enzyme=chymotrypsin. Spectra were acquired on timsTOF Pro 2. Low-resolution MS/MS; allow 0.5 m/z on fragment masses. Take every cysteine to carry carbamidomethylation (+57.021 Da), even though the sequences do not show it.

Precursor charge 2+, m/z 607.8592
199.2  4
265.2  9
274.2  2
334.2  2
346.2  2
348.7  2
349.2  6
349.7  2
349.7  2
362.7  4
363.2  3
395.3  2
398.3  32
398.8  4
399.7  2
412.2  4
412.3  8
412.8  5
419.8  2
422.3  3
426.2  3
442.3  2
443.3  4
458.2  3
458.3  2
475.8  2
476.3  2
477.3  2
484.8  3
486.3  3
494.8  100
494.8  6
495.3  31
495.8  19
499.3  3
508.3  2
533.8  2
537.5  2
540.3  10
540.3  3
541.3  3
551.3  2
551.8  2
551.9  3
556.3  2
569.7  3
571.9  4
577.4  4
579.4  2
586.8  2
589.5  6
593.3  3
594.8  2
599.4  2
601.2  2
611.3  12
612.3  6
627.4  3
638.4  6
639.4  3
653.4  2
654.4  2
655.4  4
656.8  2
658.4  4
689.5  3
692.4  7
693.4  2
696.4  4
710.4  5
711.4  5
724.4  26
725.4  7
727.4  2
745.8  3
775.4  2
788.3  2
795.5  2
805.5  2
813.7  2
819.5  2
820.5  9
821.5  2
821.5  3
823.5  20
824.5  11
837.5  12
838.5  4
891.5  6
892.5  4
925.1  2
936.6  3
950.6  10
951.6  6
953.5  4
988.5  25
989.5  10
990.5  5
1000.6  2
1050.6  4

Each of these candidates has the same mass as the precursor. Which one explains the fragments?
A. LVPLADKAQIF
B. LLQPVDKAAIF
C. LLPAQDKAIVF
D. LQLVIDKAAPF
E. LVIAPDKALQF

C fits best.

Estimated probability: 99%
Ion assignments:
199.2 a2
265.2 y2
395.3 b4
494.8 y9(2+)
577.4 y5
638.4 b6
639.4 b6 M+1
692.4 y6
693.4 y6 M+1
819.5 b8-18
820.5 y7
821.5 y7 M+1
837.5 b8
838.5 b8 M+1
891.5 y8
892.5 y8 M+1
950.6 b9
951.6 b9 M+1
988.5 y9
989.5 y9 M+1